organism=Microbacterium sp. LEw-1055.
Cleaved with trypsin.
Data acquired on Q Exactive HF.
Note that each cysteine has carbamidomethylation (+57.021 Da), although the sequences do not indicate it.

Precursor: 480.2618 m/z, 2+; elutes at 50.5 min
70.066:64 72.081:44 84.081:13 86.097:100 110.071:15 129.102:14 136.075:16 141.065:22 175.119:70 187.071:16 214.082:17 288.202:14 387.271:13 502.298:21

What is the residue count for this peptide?
Length: 9 residues.

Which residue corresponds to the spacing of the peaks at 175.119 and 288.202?
The gap comes to 113.083. The residue that fits is leucine or isoleucine (L/I), residue mass 113.084.

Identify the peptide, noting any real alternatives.
ADGTIDVLR
Est. probability: 0.99
Lower-ranked matches: none close

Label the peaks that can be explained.
* 72.081 = V immonium
* 86.097 = L/I immonium
* 175.119 = y1
* 187.071 = b2
* 288.202 = y2
* 387.271 = y3
* 502.298 = y4

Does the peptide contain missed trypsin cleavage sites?
No, none.

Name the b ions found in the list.
b2.

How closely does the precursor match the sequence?
Calc. m/z 480.2615, error +0.7 ppm.

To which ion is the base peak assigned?
m/z 86.097 is assigned as L/I immonium, that is, the immonium ion of leucine or isoleucine.